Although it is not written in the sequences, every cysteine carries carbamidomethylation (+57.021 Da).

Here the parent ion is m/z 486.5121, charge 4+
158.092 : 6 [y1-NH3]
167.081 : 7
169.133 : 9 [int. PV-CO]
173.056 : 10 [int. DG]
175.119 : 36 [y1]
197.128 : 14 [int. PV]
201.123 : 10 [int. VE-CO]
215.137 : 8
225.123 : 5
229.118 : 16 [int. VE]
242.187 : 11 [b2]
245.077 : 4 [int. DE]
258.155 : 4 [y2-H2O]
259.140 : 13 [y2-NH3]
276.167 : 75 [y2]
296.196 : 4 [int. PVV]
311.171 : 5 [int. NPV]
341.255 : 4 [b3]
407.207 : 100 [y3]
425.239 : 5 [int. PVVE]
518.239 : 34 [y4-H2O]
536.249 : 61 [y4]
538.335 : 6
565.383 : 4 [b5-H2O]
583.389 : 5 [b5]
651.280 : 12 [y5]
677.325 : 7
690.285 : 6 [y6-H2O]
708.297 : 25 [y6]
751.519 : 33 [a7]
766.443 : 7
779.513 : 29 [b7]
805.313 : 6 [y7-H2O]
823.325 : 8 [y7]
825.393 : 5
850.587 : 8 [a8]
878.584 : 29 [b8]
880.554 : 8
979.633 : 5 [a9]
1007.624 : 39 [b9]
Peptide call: IKVKNPVVELDGDEMTR 99%
Modified residues: none; Formula: C83H143N23O28S; Theoretical neutral mass: 1942.0194 Da; Bonds covered: 13 of 16; Protein match: Isocitrate dehydrogenase [NADP] (SMACR_06282, A0A8S8ZWI8); Location: 56-72; Protein's organism: Sordaria macrospora; Residues the ladder does not order: I1-K2, K4-N5, P6-V7

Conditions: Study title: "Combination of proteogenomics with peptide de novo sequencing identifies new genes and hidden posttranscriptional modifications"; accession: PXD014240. This one is from Sordaria macrospora. Conditions of this sample: strain: R19027 (wild type); genotype: wild type; genome: PRJNA391581; material: mycelium; time: 7 days; medium: BMM liquid medium; method: trypsin digestion, pH 8. Proteolysis: trypsin.